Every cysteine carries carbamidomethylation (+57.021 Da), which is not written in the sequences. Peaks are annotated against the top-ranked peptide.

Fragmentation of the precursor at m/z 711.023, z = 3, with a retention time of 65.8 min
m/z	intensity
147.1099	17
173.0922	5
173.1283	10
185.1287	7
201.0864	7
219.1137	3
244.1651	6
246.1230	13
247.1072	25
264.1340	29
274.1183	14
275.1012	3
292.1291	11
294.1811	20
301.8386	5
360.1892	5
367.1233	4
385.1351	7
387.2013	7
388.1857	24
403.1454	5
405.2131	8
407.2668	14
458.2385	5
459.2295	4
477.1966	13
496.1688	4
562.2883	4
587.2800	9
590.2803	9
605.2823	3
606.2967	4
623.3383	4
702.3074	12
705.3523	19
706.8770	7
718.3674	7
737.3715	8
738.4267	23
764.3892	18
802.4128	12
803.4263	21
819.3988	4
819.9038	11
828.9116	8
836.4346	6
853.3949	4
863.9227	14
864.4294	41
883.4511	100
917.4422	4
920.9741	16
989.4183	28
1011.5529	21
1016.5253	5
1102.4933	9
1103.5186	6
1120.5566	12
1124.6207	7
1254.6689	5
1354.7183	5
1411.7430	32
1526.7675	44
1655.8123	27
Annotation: 147.1099 y1 +K, 294.1811 y2 +F, 407.2668 y3 +L, 623.3383 y5 +TD, 883.4511 y7 +PY, 1011.5529 y8 +K, 1124.6207 y9 +I, 1354.7183 y11 +TE, 1411.7430 y12 +G, 1526.7675 y13 +N(+0.98), 1655.8123 y14 +E, 863.9227 y15 2+ +A, 292.1291 b2 +QY, 405.2131 b3 +L, 605.2823 b5 +AE, 819.3988 y14-H2O 2+, 819.9038 y14-NH3 2+, 274.1183 b2-H2O, 275.1012 b2-NH3, 387.2013 b3-H2O, 388.1857 b3-NH3, 458.2385 b4-H2O, 459.2295 b4-NH3, 587.2800 b5-H2O, 702.3074 b6-H2O, 989.4183 b9-H2O, 1102.4933 b10-H2O, 264.1340 a2, 705.3523 precursor-NH3 3+, 173.0922 int. AE-CO, 185.1287 int. LA, 201.0864 int. AE, 403.1454 int. EN(+0.98)GT, 477.1966 int. PYTD, 590.2803 int. PYTDL
Leading candidate: QYLAEN(+0.98)GTEIKPYTDLFK
Probability correct: 95%
Close rivals: none
Molecular formula: C98H147N21O32
Share of listed intensity explained: 65%
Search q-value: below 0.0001
Protein match: Probable Xaa-Pro aminopeptidase P (SMACR_08089, A0A8S8ZKU6)
Organism: Sordaria macrospora

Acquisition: Sample origin: Sordaria macrospora. Recorded for this sample: strain: R19027 (wild type); genotype: wild type; genome: PRJNA391581; material: mycelium; time: 7 days; medium: BMM liquid medium; method: trypsin digestion, pH 8. The peptides result from digestion with trypsin.